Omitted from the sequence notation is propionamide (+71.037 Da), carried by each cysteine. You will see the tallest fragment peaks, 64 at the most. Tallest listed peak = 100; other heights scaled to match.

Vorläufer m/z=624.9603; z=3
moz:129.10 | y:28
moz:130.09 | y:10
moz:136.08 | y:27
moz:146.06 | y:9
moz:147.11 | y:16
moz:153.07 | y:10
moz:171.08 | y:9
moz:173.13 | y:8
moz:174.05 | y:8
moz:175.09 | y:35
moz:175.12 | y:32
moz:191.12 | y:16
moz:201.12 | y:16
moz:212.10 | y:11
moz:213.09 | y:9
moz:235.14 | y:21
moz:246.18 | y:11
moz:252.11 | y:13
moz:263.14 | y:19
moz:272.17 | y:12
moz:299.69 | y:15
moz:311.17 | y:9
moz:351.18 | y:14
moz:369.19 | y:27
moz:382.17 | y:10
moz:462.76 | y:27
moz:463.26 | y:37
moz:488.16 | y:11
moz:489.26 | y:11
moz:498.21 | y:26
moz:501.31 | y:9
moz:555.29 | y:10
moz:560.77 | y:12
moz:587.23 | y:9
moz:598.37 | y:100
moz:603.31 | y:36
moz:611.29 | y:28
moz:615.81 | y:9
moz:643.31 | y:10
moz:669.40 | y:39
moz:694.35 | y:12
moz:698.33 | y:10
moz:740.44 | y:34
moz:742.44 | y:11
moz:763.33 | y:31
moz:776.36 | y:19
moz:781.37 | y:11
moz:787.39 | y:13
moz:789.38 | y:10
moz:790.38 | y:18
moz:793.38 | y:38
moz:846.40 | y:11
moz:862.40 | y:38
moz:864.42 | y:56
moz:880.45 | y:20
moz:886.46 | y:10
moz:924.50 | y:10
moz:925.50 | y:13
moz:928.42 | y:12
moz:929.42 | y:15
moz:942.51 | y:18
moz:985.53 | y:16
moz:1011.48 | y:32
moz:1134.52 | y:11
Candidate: FKNEDEVFAW[+3.9949]NNEVK
Confidence in the match: strong, 90%
Alternative assignments: -
Calculated monoisotopic mass: 1871.8690 Da; Error: -5.3 ppm; Explained intensity: 31%; Protein: Alpha-aminoadipic semialdehyde dehydrogenase (ALDH7A1, Q2KJC9); Location: 438-452; Species: Bos taurus; Observed mass: 1871.859 Da; Order not fixed by the main ion series: F1-E6, N12-E13
Explained peaks: 864.42 is y7; 862.40 is b7; 793.38 is y6; 603.31 is y5; 1011.48 is y8; 763.33 is b6; 611.29 is y10-H2O^2; 129.10 is y1-H2O; 776.36 is y6-NH3; 147.11 is y1; 846.40 is y7-H2O; 489.26 is y4; 246.18 is y2; 488.16 is internal NEDE; 130.09 is y1-NH3; 382.17 is b6^2

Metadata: Species of origin: Bos taurus. Experimental condition: strain: German Holstein; material: kidney cortex and medulla; medium: total mixed ration, 15% crude protein. Digestion protease: trypsin. The mass spectrometer used for acquisition was Q Exactive HF.